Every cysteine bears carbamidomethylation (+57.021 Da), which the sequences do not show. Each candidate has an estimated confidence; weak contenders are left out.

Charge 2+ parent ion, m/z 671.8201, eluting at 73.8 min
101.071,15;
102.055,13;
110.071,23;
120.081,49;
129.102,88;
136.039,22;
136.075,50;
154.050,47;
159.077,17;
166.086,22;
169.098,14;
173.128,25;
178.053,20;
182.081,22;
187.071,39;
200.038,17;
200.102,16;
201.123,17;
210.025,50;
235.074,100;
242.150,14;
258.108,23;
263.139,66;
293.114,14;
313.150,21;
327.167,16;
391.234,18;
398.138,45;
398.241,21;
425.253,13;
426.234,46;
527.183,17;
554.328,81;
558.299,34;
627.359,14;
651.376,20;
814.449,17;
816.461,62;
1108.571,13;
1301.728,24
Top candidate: SM[Oxidation]YEPGSALKPF 99%
Modified residues: oxidation on M2
Formula: C61H91N13O19S
Calculated mass: 1341.6275 Da
Mass error: -1.4 ppm
Share of listed intensity explained: 48%
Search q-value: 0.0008
Protein match: ARF GTPase-activating protein GIT1 (GIT1, Q9Y2X7)
Protein's organism: Homo sapiens
Residues the ladder does not order: S1-M2, P5-L9
Labelled peaks:
101.071,15 [n/a];
102.055,13 [immonium E];
110.071,23 [n/a];
120.081,49 [immonium F];
129.102,88 [n/a];
136.039,22 [n/a];
136.075,50 [immonium Y];
154.050,47 [n/a];
159.077,17 [n/a];
166.086,22 [y1];
169.098,14 [n/a];
173.128,25 [n/a];
178.053,20 [n/a];
182.081,22 [n/a];
187.071,39 [n/a];
200.038,17 [n/a];
200.102,16 [n/a];
201.123,17 [n/a];
210.025,50 [n/a];
235.074,100 [b2];
242.150,14 [n/a];
258.108,23 [n/a];
263.139,66 [y2];
293.114,14 [n/a];
313.150,21 [internal PGSA];
327.167,16 [n/a];
391.234,18 [y3];
398.138,45 [b3];
398.241,21 [n/a];
425.253,13 [n/a];
426.234,46 [internal PGSAL];
527.183,17 [b4];
554.328,81 [internal PGSALK];
558.299,34 [n/a];
627.359,14 [n/a];
651.376,20 [n/a];
814.449,17 [n/a];
816.461,62 [y8];
1108.571,13 [y10];
1301.728,24 [n/a]

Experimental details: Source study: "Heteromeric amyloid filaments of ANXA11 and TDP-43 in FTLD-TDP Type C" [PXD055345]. The sample comes from Homo sapiens. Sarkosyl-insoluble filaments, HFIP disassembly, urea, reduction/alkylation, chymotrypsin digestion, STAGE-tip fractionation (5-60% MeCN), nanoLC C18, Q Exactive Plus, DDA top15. The sample: material: prefrontal cortex, sarkosyl-insoluble filament extract; clinical group: FTLD-TDP type C; extract: sarkosyl-insoluble, chymotrypsin digest; fraction: 4. Enzymatic digestion was performed using chymotrypsin. Tandem mass spectra were obtained on Q Exactive Plus by means of HCD fragmentation.